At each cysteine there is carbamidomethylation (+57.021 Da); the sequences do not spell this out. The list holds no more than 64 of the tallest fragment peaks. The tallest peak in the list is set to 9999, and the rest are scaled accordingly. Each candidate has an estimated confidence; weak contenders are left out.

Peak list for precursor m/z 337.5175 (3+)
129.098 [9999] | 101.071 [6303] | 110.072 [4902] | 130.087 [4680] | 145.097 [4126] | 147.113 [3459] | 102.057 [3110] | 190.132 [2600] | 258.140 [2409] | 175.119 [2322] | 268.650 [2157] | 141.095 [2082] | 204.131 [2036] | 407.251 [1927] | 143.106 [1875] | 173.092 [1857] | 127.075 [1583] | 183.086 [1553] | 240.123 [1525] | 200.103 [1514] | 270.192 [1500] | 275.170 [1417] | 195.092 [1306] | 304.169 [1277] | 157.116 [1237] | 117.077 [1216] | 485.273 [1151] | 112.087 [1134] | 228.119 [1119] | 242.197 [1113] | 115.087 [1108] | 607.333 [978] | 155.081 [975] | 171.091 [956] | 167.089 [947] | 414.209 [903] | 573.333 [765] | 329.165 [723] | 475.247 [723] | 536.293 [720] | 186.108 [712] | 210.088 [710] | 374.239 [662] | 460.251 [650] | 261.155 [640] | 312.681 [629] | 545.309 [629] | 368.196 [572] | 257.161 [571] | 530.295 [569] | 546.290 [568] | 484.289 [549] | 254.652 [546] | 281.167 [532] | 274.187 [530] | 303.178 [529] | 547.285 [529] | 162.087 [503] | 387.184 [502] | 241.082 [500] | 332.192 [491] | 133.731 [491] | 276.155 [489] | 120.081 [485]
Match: RLHEAQEK 0.99
Molecular formula: C42H71N15O14
Theoretical neutral mass: 1009.5305 Da
Precursor mass error: +0.2 ppm
Explained intensity: 36%
Protein match: Cytospin-A (SPECC1L, Q69YQ0)
Location: 777-784
Species: Homo sapiens
Labelled peaks: y1 at 147.113, y2 at 276.155, y4 at 475.247, b2 at 270.192, b3 at 407.251, b3++ at 204.131, b4 at 536.293, b4++ at 268.650, b5 at 607.333, b5++ at 304.169, b6++ at 368.196, y1-NH3 at 130.087, y3-NH3 at 387.184, a2 at 242.197, immonium Q at 101.071, immonium H at 110.072, immonium R-NH3 at 112.087

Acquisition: Origin (species): Homo sapiens. Experimental condition: strain: U2OS; material: cells; genotype: stable expression of 3xFlag-tagged C3orf33; treatment: anti-Flag affinity purification; medium: DMEM high glucose with 10% FBS; extract: anti-Flag bead eluate (3xFlag peptide competition). Proteins were digested with trypsin. Spectrometer: Q Exactive.